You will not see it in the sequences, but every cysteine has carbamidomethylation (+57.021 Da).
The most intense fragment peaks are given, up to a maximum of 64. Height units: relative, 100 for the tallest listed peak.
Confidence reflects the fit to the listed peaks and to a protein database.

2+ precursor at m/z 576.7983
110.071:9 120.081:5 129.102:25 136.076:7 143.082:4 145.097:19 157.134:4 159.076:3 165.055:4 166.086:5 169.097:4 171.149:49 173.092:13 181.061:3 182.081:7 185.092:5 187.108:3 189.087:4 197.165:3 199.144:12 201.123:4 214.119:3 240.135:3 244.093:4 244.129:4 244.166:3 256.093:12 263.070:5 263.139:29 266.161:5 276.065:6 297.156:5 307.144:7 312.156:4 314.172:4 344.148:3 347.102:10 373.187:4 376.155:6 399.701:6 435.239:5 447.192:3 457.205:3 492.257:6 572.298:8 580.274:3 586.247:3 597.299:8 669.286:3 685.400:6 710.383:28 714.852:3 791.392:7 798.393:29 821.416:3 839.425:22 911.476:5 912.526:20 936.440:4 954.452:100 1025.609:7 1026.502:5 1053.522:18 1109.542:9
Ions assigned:
y1 +Y	182.081
y5	597.299
y6 +I	710.383
y7 +E	839.425
y8 +D	954.452
y9 +V	1053.522
b2 +VV	199.144
b3 +D	314.172
y5-17	580.274
y7-18	821.416
y8-18	936.440
a2	171.149
internal TG	159.076
internal VDE	344.148
immonium Y	136.076
Top hit: VVDEIRTGTY
Match probability: 0.99
PTMs: none
Formula: C50H81N13O18
Calculated monoisotopic mass: 1151.5823 Da
Precursor error: -0.2 ppm
Matched intensity: 44%
Measured neutral mass: 1151.582 Da
Cleavage: one end was not made by the enzyme

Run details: Derived from Caenorhabditis elegans. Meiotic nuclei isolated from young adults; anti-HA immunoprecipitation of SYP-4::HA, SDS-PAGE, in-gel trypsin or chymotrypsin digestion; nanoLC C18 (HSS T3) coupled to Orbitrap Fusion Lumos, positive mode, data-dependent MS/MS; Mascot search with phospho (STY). Sample details: strain: syp-4::ha(ie29); gfp::cosa-1(meIs8); genotype: HA-tagged SYP-4, GFP-tagged COSA-1; material: meiotic nuclei from germline; time: young adult (48 hours after L1); medium: peptone-enriched nematode growth medium with E. coli OP50; treatment: bait: anti-HA antibody (SYP-4::HA); extract: anti-HA immunoprecipitation, in-gel digestion. The peptides come from proteins digested with chymotrypsin.